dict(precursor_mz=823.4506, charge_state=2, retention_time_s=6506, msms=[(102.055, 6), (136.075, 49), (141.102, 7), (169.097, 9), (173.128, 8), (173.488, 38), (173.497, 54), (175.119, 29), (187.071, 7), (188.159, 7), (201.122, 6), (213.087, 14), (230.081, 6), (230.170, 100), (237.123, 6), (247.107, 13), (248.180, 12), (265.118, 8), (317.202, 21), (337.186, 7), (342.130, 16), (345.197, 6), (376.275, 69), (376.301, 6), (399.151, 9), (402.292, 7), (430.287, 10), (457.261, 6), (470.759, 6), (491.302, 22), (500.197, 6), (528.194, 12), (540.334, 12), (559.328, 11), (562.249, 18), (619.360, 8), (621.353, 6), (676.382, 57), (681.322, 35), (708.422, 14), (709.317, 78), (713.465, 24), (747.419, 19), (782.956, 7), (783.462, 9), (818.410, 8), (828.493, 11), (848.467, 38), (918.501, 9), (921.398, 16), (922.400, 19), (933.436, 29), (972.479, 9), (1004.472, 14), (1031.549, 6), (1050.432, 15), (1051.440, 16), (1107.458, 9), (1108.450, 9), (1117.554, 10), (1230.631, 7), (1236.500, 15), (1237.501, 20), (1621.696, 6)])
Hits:
* [TMT6plex]-SLEGSDDAILLQR - near certain
Modifications: a TMT 6/10/11-plex tag on the N-terminus | Formula: C67[13C]4H121N18[15N]O25 | Precursor mass error: -1.2 ppm | Observed mass: 1644.887 Da | Residues whose order the peaks leave open: G4-D6, L11-Q12
Peak annotations:
- y1, 175.12
- y6, 713.47
- y7, 828.49
- b1, 317.20
- b2, 430.29
- b3, 559.33
- b6, 818.41
- b7, 933.44
- b8, 1004.47
- b9, 1117.55
- b10, 1230.63
- a2, 402.29
- E immonium, 102.06
- tag ion, 230.17

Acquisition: Species of origin: Sus scrofa domesticus. Recorded for this sample: strain: Large White; material: myocardial tissue. The digesting enzyme was trypsin. Spectra were recorded on Orbitrap Fusion using HCD fragmentation.